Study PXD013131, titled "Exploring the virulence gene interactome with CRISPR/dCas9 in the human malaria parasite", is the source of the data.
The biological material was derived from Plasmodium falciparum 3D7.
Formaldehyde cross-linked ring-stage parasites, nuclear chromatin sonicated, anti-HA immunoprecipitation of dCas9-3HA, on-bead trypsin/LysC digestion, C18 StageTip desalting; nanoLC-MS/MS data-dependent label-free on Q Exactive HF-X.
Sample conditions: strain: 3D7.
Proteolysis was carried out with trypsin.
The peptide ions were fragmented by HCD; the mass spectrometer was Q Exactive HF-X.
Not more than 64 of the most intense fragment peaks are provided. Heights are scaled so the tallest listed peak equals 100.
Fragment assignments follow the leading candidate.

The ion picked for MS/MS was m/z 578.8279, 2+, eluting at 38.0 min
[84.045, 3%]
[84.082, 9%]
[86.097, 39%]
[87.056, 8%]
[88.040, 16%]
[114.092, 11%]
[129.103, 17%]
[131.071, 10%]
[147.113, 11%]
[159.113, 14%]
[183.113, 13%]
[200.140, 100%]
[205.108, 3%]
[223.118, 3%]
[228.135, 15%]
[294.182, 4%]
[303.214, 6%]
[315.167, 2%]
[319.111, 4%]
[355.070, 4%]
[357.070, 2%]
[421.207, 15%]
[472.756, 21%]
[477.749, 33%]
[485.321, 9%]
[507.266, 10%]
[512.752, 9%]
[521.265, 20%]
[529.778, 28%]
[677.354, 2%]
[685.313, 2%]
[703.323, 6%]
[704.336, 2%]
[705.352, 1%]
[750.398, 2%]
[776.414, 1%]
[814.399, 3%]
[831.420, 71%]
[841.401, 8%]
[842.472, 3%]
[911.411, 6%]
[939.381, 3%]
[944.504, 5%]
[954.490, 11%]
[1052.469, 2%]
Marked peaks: 147.11 y1, 294.18 y2, 315.17 b3, 750.40 b7, 129.10 y1-H2O, 159.11 a2, 84.05 Imm-Q-NH3, 84.08 Imm-K-NH3, 86.10 Imm-L/I
Peptide: SVQGHLQLFK [90%]
Matched intensity: 18%; Bond coverage: 4 of 9; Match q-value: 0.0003; Protein match: 1-acyl-sn-glycerol-3-phosphate acyltransferase, putative (PF3D7_1444300, Q8IL28); Protein positions: 189-198; Observed mass: 1155.641 Da; Order not shown by the fragments: S1-Q3, G4-Q7